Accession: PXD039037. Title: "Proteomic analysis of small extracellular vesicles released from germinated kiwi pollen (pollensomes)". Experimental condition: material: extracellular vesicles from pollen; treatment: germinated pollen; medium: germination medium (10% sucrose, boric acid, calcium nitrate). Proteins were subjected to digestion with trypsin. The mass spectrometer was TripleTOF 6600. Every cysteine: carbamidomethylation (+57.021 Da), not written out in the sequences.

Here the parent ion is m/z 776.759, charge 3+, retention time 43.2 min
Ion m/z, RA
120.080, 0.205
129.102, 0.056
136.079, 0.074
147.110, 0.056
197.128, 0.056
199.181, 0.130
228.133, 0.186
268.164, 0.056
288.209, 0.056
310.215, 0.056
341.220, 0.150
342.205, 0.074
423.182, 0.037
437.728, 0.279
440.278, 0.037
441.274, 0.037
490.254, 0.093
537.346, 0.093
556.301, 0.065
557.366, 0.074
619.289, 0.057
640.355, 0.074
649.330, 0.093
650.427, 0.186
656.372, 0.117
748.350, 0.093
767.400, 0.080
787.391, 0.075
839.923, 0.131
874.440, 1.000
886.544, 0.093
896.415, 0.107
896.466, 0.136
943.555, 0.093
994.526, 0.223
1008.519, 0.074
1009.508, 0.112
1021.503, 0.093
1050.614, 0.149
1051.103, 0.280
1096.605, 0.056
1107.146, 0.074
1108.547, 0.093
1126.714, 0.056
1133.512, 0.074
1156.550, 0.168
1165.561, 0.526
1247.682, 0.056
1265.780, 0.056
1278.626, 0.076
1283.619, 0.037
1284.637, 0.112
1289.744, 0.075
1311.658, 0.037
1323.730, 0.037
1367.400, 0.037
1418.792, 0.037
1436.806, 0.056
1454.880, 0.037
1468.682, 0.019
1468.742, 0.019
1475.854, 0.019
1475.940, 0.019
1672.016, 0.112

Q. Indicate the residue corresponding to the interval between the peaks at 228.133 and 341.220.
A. The residue matching the gap of 113.087 is leucine or isoleucine (L/I), residue mass 113.084.

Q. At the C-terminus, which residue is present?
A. Arginine, written R.

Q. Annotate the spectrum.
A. y_5 at 649.33, y_7 +PQ at 874.44, y_7^2+ at 437.73, y_8 +F at 1021.50, y_9 +S at 1108.55, y_10 +G at 1165.56, y_11 +I at 1278.63, y_15^2+ at 839.92, y_16^2+ +L at 896.47, y_18^2+ +PV at 994.53, b_2 +LN at 228.13, b_3 +L at 341.22, b_5 +PV at 537.35, b_6 +L at 650.43, b_10 at 1050.61, b_13-H2O at 1289.74, b_14-H2O at 1436.81, internal PV at 197.13, imm(F) at 120.08

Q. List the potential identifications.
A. LNLPVLPTTTIGSFPQTMELR
Confidence in the match: 99%
Other contenders: none

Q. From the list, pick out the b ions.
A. b2, b3, b5, b6 and b10.